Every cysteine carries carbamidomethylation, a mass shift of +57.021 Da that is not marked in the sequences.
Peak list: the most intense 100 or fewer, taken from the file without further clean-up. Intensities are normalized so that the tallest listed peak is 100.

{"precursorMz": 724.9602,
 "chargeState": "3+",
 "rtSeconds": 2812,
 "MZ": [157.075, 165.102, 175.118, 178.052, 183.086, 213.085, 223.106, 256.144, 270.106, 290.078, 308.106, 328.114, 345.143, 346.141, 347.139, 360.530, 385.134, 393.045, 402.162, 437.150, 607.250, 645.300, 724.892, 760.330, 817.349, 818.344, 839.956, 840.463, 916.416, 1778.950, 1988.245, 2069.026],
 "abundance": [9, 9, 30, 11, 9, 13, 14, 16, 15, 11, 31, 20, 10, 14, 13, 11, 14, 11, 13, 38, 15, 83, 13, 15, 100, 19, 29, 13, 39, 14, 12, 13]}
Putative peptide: FCEIGPDDCYVGDGYSYR [0.90]
Chemical formula: C94H129N23O33S2
Calculated mass: 2171.8565 Da
Precursor mass error: +1.1 ppm
Matched intensity: 61%
Backbone bonds with an ion: 8 of 17
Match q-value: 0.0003
Order taken from the database: F1-C2, I4-G5, P6-Y10, G14-Y17
Peak annotations:
| m/z | ion |
|---|---|
| 817.349 | y7 |
| 645.300 | y5 |
| 916.416 | y8 |
| 437.150 | b3 |
| 308.106 | b2 |
| 175.118 | y1 |
| 328.114 | int. PDD |
| 607.250 | b5 |
| 270.106 | int. GPD |
| 760.330 | y6 |
| 385.134 | int. GPDD |
| 213.085 | int. PD |

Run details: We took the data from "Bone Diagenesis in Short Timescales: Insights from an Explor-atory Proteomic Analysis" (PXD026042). organism=Rattus rattus. The sample: material: limb bone; extract: acid-insoluble guanidine hydrochloride extract. Proteins were digested with trypsin. Recorded on Q Exactive HF.